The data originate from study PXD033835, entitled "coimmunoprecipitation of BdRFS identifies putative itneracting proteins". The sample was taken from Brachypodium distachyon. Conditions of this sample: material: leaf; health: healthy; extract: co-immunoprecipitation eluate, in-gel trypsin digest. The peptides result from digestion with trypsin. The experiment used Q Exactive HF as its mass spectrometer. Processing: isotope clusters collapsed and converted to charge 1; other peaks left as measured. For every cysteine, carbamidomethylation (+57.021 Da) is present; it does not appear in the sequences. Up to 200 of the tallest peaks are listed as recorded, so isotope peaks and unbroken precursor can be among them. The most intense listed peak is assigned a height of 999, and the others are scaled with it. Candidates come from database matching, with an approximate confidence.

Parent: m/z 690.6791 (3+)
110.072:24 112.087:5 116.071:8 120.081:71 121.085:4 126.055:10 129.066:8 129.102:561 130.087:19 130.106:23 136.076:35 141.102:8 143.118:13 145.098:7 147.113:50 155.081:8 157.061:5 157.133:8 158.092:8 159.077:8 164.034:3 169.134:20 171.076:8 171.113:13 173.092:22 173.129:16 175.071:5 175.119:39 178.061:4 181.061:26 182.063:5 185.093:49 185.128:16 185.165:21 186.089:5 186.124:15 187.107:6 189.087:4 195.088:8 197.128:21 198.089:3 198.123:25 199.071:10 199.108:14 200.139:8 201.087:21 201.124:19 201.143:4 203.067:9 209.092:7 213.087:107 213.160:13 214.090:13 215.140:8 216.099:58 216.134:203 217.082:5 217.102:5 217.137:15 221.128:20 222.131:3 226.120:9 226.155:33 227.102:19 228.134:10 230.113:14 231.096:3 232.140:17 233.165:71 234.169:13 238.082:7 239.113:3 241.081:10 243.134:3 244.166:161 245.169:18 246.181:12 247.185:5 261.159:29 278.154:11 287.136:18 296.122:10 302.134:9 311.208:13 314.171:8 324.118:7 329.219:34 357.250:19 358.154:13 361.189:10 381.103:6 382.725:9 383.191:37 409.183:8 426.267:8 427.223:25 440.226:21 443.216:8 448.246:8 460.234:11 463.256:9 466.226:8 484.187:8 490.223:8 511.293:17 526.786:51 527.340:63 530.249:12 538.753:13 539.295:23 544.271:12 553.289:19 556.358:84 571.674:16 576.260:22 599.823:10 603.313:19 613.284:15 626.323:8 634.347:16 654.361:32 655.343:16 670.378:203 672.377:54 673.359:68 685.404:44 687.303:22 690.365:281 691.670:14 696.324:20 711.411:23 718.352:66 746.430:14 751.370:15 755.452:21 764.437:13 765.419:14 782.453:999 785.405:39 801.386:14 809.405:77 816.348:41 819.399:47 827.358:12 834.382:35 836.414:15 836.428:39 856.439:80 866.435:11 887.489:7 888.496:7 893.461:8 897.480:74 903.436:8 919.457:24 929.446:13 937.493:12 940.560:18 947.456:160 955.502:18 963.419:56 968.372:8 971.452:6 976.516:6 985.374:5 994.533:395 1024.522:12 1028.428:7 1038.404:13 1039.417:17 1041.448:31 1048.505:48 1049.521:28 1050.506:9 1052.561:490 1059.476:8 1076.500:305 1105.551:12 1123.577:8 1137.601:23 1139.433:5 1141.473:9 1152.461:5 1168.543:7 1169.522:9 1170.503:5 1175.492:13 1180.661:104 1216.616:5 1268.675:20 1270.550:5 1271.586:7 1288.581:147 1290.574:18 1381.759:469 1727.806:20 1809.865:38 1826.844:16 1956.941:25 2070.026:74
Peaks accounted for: y1 = 147.113 | y2 = 244.166 | y5 = 556.358 | y6 = 685.404 | y7 = 782.453 | y8 = 897.480 | y9 = 994.533 | y10 = 1123.577 | y11++ = 626.323 | y16 = 1809.865 | y17 = 1956.941 | b2 = 261.159 | b6 = 718.352 | b7 = 819.399 | b8 = 947.456 | b9 = 1076.500 | b9++ = 538.753 | b11 = 1288.581 | b15 = 1727.806 | y1-H2O = 129.102 | y1-NH3 = 130.087 | y2-H2O = 226.155 | y7-H2O = 764.437 | y7-NH3 = 765.419 | y7-H2O++ = 382.725 | y9-H2O = 976.516 | y10-H2O++ = 553.289 | b7-H2O = 801.386 | b8-H2O = 929.446 | b9-NH3 = 1059.476 | a2 = 233.165 | a8 = 919.457 | a9 = 1048.505 | p = 2070.026 | internal VP-CO = 169.134 | internal PD-CO = 185.093 | internal DT-CO = 189.087 | internal VP = 197.128 | internal DT-H2O = 199.071 | internal EP-CO = 199.108 | internal EP-H2O = 209.092 | internal PD = 213.087 | internal DT = 217.082 | internal EP = 227.102 | internal TQ = 230.113 | internal PEGR = 440.226 | internal PEGRV = 539.295 | Imm-R-NH3 = 112.087 | Imm-F = 120.081 | Imm-F isotope = 121.085 | y1-H2O isotope = 130.106 | internal PD isotope = 214.090 | a2 isotope = 234.169 | y2 isotope = 245.169
Likeliest peptide: IFGREDTQEPDPEGRVPK - 99%
Modifications: none | Calculated monoisotopic mass: 2069.0178 Da | Error: -1.1 ppm | Share of listed intensity explained: 50% | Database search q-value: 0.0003 | Organism: Brachypodium distachyon | Measured neutral mass: 2069.015 Da | Residues whose order the peaks leave open: G3-D6, G14-R15